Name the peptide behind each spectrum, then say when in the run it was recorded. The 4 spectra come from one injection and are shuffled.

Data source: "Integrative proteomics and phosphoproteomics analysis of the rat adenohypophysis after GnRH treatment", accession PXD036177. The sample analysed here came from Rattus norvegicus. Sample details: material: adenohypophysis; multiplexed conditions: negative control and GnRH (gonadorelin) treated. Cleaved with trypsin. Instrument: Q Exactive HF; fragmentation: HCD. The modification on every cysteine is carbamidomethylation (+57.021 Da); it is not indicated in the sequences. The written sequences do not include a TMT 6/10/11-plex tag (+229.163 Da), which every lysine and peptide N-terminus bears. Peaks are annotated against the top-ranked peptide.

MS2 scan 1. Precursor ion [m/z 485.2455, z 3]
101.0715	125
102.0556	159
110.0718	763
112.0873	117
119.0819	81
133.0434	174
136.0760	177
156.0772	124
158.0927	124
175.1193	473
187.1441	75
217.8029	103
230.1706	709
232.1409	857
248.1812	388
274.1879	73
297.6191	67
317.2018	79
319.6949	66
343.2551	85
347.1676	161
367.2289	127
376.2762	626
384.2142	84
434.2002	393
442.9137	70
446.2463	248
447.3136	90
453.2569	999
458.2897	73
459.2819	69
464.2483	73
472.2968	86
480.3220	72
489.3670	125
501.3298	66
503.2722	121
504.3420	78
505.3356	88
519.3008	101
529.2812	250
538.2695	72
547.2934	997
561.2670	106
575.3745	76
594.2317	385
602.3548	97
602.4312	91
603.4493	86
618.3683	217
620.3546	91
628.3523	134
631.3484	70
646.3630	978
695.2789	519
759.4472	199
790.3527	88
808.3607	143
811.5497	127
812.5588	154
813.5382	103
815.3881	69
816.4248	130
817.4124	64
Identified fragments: 175.1193 y1 +R, 232.1409 y2 +G, 347.1676 y3 +N[Deamidated], 434.2002 y4 +S, 594.2317 y5 +C, 297.6191 y5^2, 695.2789 y6 +T, 808.3607 y7 +L, 317.2018 b1 +S, 446.2463 b2 +E, 547.2934 b3 +T, 646.3630 b4 +V, 759.4472 b5 +L, 158.0927 y1-NH3, 790.3527 y7-H2O, 529.2812 b3-H2O, 628.3523 b4-H2O, 519.3008 a3, 618.3683 a4, 102.0556 immonium E, 112.0873 immonium R-NH3, 133.0434 immonium C(cam), 230.1706 cleaved tag
ID: SETVLTCSN[Deamidated]GR
Posterior probability: 99%
Next best: none close
Elution time: 20.4 minutes

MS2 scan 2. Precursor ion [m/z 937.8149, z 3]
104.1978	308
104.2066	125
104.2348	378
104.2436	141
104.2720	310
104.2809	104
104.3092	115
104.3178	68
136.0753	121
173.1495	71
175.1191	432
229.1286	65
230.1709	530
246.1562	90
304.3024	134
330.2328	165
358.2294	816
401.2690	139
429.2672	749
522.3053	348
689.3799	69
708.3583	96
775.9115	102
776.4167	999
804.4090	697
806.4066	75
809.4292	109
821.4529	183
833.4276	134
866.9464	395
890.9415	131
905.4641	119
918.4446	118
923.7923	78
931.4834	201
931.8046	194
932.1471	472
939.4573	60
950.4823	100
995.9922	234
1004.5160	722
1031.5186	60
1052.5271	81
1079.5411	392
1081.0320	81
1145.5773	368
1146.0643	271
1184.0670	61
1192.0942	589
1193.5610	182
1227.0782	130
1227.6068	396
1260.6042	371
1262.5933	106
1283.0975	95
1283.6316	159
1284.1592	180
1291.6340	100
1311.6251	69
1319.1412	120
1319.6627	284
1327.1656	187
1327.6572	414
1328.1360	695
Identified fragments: 175.1191 y1 +R, 246.1562 y2 +A, 522.3053 y4 +YL, 708.3583 y6 +GE, 821.4529 y7 +L, 950.4823 y8 +E, 1079.5411 y9 +Q[Deamidated], 776.4167 y11^2 +KD, 890.9415 y13^2 +ND, 1004.5160 y15^2 +NL, 1192.0942 y18^2 +PYD, 1227.6068 y19^2 +A, 358.2294 b1 +Q, 429.2672 b2 +A, 689.3799 b4 +PY, 804.4090 b5 +D, 918.4446 b6 +N, 1031.5186 b7 +L, 1145.5773 b8 +N, 1260.6042 b9 +D, 809.4292 b10^2 +K, 866.9464 b11^2 +D, 931.4834 b12^2 +Q[Deamidated], 995.9922 b13^2 +E, 1052.5271 b14^2 +L, 1081.0320 b15^2 +G, 1227.0782 b17^2 +EY, 1283.6316 b18^2 +L, 1319.1412 b19^2 +A, 229.1286 y2-NH3, 330.2328 a1, 401.2690 a2, 931.8046 p-H2O^3, 932.1471 p-NH3^3, 136.0753 immonium Y, 230.1709 cleaved tag
ID: QAPYDNLNDKDQ[Deamidated]ELGEYLAR
Posterior probability: 98%
Next best: none close
Elution time: 44.5 minutes

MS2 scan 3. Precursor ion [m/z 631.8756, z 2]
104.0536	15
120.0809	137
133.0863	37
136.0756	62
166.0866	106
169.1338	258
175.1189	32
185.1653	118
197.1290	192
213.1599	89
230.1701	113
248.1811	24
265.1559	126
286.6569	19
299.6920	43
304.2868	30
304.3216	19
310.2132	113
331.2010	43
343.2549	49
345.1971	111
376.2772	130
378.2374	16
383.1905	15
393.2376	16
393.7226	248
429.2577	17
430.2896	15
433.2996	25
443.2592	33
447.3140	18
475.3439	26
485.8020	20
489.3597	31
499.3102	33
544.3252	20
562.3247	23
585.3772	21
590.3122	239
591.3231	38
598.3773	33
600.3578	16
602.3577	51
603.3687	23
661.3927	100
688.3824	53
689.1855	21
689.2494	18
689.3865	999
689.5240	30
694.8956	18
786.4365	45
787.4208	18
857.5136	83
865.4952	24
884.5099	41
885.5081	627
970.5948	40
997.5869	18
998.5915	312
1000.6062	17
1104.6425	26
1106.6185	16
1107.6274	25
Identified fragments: 166.0866 y1 +F, 265.1559 y2 +V, 378.2374 y3 +L, 343.2549 b1 +L, 430.2896 b2 +S, 590.3122 b3 +C, 689.3865 b4 +V, 786.4365 b5 +P, 885.5081 b6 +V, 998.5915 b7 +L, 562.3247 a3, 661.3927 a4, 857.5136 a6, 970.5948 a7, 169.1338 VP-CO internal, 185.1653 VL-CO internal, 197.1290 VP internal, 213.1599 VL internal, 310.2132 PVL internal, 120.0809 immonium F, 230.1701 cleaved tag
ID: LSCVPVLVF
Posterior probability: 99%
Next best: none close
Elution time: 56.8 minutes

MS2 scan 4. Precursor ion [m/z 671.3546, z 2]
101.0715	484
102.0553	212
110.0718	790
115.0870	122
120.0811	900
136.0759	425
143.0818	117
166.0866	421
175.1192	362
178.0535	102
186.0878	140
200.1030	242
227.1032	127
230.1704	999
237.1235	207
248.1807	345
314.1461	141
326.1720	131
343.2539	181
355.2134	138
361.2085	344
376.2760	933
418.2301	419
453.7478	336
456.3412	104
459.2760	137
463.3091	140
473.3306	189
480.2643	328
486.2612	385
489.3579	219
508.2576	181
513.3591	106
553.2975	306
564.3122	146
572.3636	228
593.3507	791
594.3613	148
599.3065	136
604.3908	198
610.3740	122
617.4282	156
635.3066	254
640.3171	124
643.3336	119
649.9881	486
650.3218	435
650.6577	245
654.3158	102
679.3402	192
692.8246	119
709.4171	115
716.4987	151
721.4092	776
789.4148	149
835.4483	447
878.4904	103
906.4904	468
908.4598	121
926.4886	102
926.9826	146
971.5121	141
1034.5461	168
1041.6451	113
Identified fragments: 166.0866 y1 +F, 237.1235 y2 +A, 480.2643 b2 +YS, 593.3507 b3 +I, 721.4092 b4 +Q, 835.4483 b5 +N, 906.4904 b6 +A, 1034.5461 b7 +Q, 878.4904 a6, 314.1461 QNA internal, 101.0715 immonium Q, 120.0811 immonium F, 136.0759 immonium Y, 230.1704 cleaved tag
ID: YSIQNAQAAF
Posterior probability: 99%
Next best: none close
Elution time: 44.8 minutes